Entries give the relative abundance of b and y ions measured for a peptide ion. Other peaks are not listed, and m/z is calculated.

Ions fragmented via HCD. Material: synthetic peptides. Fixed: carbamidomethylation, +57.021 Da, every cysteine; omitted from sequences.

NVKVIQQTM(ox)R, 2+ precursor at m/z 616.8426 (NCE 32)
m/z: 175.119 Int.: 9 = y1+
m/z: 214.119 Int.: 41 = b2+
m/z: 322.154 Int.: 3 = y2+
m/z: 340.163 Int.: 1 = y5++
m/z: 342.214 Int.: 16 = b3+
m/z: 396.705 Int.: 1 = y6++
m/z: 423.202 Int.: 8 = y3+
m/z: 441.282 Int.: 56 = b4+
m/z: 446.239 Int.: 1 = y7++
m/z: 510.287 Int.: 100 = y8++
m/z: 551.261 Int.: 16 = y4+
m/z: 554.366 Int.: 10 = b5+
m/z: 559.821 Int.: 13 = y9++
m/z: 679.319 Int.: 35 = y5+
m/z: 682.425 Int.: 3 = b6+
m/z: 792.403 Int.: 80 = y6+
m/z: 891.472 Int.: 64 = y7+
m/z: 911.531 Int.: 1 = b8+
m/z: 1019.567 Int.: 32 = y8+

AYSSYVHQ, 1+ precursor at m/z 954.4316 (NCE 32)
m/z: 147.076 Int.: 12 = y1+
m/z: 235.108 Int.: 8 = b2+
m/z: 284.135 Int.: 100 = y2+
m/z: 322.140 Int.: 5 = b3+
m/z: 383.204 Int.: 17 = y3+
m/z: 409.172 Int.: 7 = b4+
m/z: 546.267 Int.: 6 = y4+
m/z: 572.235 Int.: 8 = b5+
m/z: 633.299 Int.: 4 = y5+
m/z: 671.304 Int.: 5 = b6+
m/z: 720.331 Int.: 7 = y6+
m/z: 808.362 Int.: 13 = b7+

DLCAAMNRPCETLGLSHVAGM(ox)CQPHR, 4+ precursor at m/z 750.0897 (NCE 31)
m/z: 175.119 Int.: 24 = y1+
m/z: 229.118 Int.: 49 = b2+
m/z: 389.149 Int.: 48 = b3+
m/z: 409.231 Int.: 20 = y3+
m/z: 460.186 Int.: 11 = b4+
m/z: 531.223 Int.: 9 = b5+
m/z: 536.245 Int.: 5 = y9++
m/z: 537.289 Int.: 3 = y4+
m/z: 604.774 Int.: 10 = y10++
m/z: 648.290 Int.: 12 = y11++
m/z: 689.317 Int.: 13 = y18+++
m/z: 697.320 Int.: 6 = y5+
m/z: 733.343 Int.: 15 = y13++
m/z: 779.365 Int.: 31 = y20+++
m/z: 789.885 Int.: 5 = y14++
m/z: 823.045 Int.: 44 = y21+++
m/z: 840.409 Int.: 8 = y15++
m/z: 846.724 Int.: 91 = y22+++
m/z: 870.403 Int.: 100 = y23+++
m/z: 901.377 Int.: 20 = y7+
m/z: 923.747 Int.: 83 = y24+++
m/z: 972.414 Int.: 48 = y8+
m/z: 1033.472 Int.: 8 = y18++
m/z: 1071.482 Int.: 10 = y9+

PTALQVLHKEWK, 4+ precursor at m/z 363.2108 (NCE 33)
m/z: 147.113 Int.: 41 = y1+
m/z: 199.108 Int.: 32 = b2+
m/z: 270.145 Int.: 100 = b3+
m/z: 295.668 Int.: 1 = y4++
m/z: 333.192 Int.: 51 = y2+
m/z: 364.198 Int.: 65 = y5++
m/z: 383.229 Int.: 33 = b4+
m/z: 420.740 Int.: 19 = y6++
m/z: 462.235 Int.: 26 = y3+
m/z: 470.274 Int.: 6 = y7++
m/z: 511.287 Int.: 6 = b5+
m/z: 590.330 Int.: 37 = y4+
m/z: 727.389 Int.: 26 = y5+
m/z: 840.473 Int.: 6 = y6+

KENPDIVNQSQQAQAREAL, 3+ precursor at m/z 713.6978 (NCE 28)
m/z: 132.102 Int.: 32 = y1+
m/z: 203.139 Int.: 15 = y2+
m/z: 372.188 Int.: 22 = b3+
m/z: 488.283 Int.: 39 = y4+
m/z: 559.320 Int.: 42 = y5+
m/z: 563.280 Int.: 15 = b10++
m/z: 627.310 Int.: 26 = b11++
m/z: 687.378 Int.: 100 = y6+
m/z: 697.352 Int.: 85 = b6+
m/z: 758.416 Int.: 87 = y7+
m/z: 796.420 Int.: 74 = b7+
m/z: 886.474 Int.: 85 = y8+
m/z: 904.456 Int.: 24 = b16++
m/z: 910.463 Int.: 19 = b8+
m/z: 968.977 Int.: 21 = b17++
m/z: 1004.496 Int.: 27 = b18++
m/z: 1014.533 Int.: 43 = y9+
m/z: 1038.521 Int.: 25 = b9+
m/z: 1101.565 Int.: 27 = y10+

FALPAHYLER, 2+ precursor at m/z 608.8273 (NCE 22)
m/z: 175.119 Int.: 7 = y1+
m/z: 219.113 Int.: 38 = b2+
m/z: 304.162 Int.: 1 = y2+
m/z: 332.197 Int.: 17 = b3+
m/z: 359.188 Int.: 3 = y5++
m/z: 394.706 Int.: 1 = y6++
m/z: 417.246 Int.: 2 = y3+
m/z: 429.250 Int.: 1 = b4+
m/z: 443.233 Int.: 100 = y7++
m/z: 499.775 Int.: 47 = y8++
m/z: 500.287 Int.: 18 = b5+
m/z: 535.293 Int.: 6 = y9++
m/z: 580.309 Int.: 9 = y4+
m/z: 637.346 Int.: 2 = b6+
m/z: 717.368 Int.: 5 = y5+
m/z: 788.405 Int.: 4 = y6+
m/z: 800.409 Int.: 2 = b7+
m/z: 885.458 Int.: 65 = y7+
m/z: 913.493 Int.: 1 = b8+
m/z: 998.542 Int.: 4 = y8+
m/z: 1042.536 Int.: 2 = b9+
m/z: 1069.579 Int.: 1 = y9+

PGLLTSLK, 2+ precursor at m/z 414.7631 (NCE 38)
m/z: 147.113 Int.: 100 = y1+
m/z: 155.081 Int.: 52 = b2+
m/z: 260.197 Int.: 72 = y2+
m/z: 268.166 Int.: 29 = b3+
m/z: 347.229 Int.: 13 = y3+
m/z: 448.277 Int.: 15 = y4+
m/z: 731.466 Int.: 16 = y7+

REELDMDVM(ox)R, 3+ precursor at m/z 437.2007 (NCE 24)
m/z: 175.119 Int.: 20 = y1+
m/z: 268.628 Int.: 4 = y4++
m/z: 286.151 Int.: 4 = b2+
m/z: 322.154 Int.: 21 = y2+
m/z: 322.156 Int.: 21 = b5++
m/z: 334.149 Int.: 6 = y5++
m/z: 415.194 Int.: 38 = b3+
m/z: 421.223 Int.: 35 = y3+
m/z: 528.278 Int.: 30 = b4+
m/z: 536.250 Int.: 59 = y4+
m/z: 643.305 Int.: 100 = b5+
m/z: 667.290 Int.: 20 = y5+
m/z: 774.345 Int.: 12 = b6+
m/z: 782.317 Int.: 5 = y6+
m/z: 889.372 Int.: 12 = b7+

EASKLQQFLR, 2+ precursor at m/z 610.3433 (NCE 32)
m/z: 175.119 Int.: 25 = y1+
m/z: 201.087 Int.: 9 = b2+
m/z: 288.119 Int.: 3 = b3+
m/z: 288.203 Int.: 8 = y2+
m/z: 416.214 Int.: 4 = b4+
m/z: 435.271 Int.: 12 = y3+
m/z: 466.787 Int.: 21 = y7++
m/z: 510.303 Int.: 35 = y8++
m/z: 529.298 Int.: 8 = b5+
m/z: 545.822 Int.: 13 = y9++
m/z: 563.330 Int.: 28 = y4+
m/z: 657.357 Int.: 4 = b6+
m/z: 691.389 Int.: 81 = y5+
m/z: 785.415 Int.: 1 = b7+
m/z: 804.473 Int.: 100 = y6+
m/z: 932.568 Int.: 13 = y7+
m/z: 1019.600 Int.: 22 = y8+
m/z: 1090.637 Int.: 1 = y9+

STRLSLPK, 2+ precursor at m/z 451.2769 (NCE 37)
m/z: 147.113 Int.: 30 = y1+
m/z: 189.087 Int.: 3 = b2+
m/z: 244.166 Int.: 81 = y2+
m/z: 273.156 Int.: 3 = b5++
m/z: 345.188 Int.: 14 = b3+
m/z: 357.250 Int.: 1 = y3+
m/z: 444.282 Int.: 1 = y4+
m/z: 458.272 Int.: 5 = b4+
m/z: 545.304 Int.: 71 = b5+
m/z: 557.366 Int.: 1 = y5+
m/z: 658.388 Int.: 100 = b6+
m/z: 755.441 Int.: 1 = b7+

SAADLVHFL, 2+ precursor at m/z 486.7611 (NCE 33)
m/z: 132.102 Int.: 3 = y1+
m/z: 159.076 Int.: 100 = b2+
m/z: 230.114 Int.: 10 = b3+
m/z: 279.170 Int.: 8 = y2+
m/z: 314.694 Int.: 1 = y5++
m/z: 345.140 Int.: 8 = b4+
m/z: 416.229 Int.: 76 = y3+
m/z: 458.225 Int.: 2 = b5+
m/z: 515.298 Int.: 15 = y4+
m/z: 628.382 Int.: 14 = y5+
m/z: 694.352 Int.: 1 = b7+
m/z: 743.409 Int.: 23 = y6+
m/z: 814.446 Int.: 35 = y7+
m/z: 885.483 Int.: 3 = y8+